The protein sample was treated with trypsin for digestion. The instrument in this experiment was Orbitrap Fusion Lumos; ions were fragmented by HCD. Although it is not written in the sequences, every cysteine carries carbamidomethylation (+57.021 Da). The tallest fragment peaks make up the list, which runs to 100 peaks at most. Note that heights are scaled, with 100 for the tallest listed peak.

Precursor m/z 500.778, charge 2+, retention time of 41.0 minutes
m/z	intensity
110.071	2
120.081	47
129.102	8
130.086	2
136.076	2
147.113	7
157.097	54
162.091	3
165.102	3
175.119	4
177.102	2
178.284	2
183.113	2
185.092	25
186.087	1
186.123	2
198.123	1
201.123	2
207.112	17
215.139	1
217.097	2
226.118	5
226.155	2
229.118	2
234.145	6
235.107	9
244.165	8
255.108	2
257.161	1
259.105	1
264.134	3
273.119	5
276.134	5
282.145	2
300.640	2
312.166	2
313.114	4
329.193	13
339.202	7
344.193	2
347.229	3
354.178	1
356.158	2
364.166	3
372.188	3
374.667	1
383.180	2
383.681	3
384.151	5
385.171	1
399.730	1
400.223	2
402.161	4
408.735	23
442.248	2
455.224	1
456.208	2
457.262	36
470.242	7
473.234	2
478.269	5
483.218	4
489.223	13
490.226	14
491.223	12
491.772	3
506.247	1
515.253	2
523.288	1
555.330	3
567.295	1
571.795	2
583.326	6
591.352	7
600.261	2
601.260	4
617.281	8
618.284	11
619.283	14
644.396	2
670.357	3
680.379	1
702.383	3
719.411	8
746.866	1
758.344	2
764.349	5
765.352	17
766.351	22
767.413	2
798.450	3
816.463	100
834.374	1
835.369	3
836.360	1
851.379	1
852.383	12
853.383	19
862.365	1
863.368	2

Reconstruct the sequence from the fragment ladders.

A precursor at m/z 500.778 with charge 2+ means a neutral mass of 999.541 Da.

With water plus a proton (19.018) as the starting point, the y ladder from the C-terminus reads:
y1 147.113: +128.095 = K
y2 234.145: +87.032 = S
y3 347.229: +113.084 = L/I
y4 478.269: +131.040 = M
y5 591.352: +113.083 = L/I
y6 719.411: +128.059 = Q
y7 816.463: +97.052 = P
Last y ion to whole peptide (MH+): 184.09 = a mass that would fit P + S

We read the b series from the N-terminus, starting from a proton (1.007):
b2 185.092: +184.085 = a mass that would fit P + S
b3 282.145: +97.053 = P
b5 523.288: +241.143 = a mass that would fit L/I + Q
b7 767.413: +244.125 = a mass that would fit F + P, or L/I + M
Remaining mass between the last b ion and MH+ - H2O: 215.13 = a mass that would fit K + S

Result: {184.085}PQLMLSK, incomplete where a mass is shown. Any L could be I.

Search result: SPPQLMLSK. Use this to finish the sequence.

184.085 Da is SP, whose residues add up to 184.085.
Its calculated mass is 999.542 Da, and the precursor gives 999.541.

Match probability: 95%
Next best: SPPQLMISK, probability 5%
Annotated peaks (first sequence): 129.102: y1-H2O, 130.086: y1-NH3, 147.113: y1, 157.097: a2, 183.113: internal LS-H2O, 185.092: b2, 198.123: internal PQ-CO, 201.123: internal LS, 226.118: internal PQ, 234.145: y2, 264.134: b3-H2O, 282.145: b3, 339.202: internal PQL, 347.229: y3, 399.730: y7-H2O++, 400.223: y7-NH3++, 408.735: y7++, 457.262: y8++, 470.242: internal PQLM, 478.269: y4, 491.772: parent-H2O++, 523.288: b5, 567.295: internal PPQLM, 583.326: internal PQLML, 591.352: y5, 670.357: internal PQLMLS, 680.379: internal PPQLML, 702.383: y6-NH3, 719.411: y6, 767.413: b7, 798.450: y7-H2O, 816.463: y7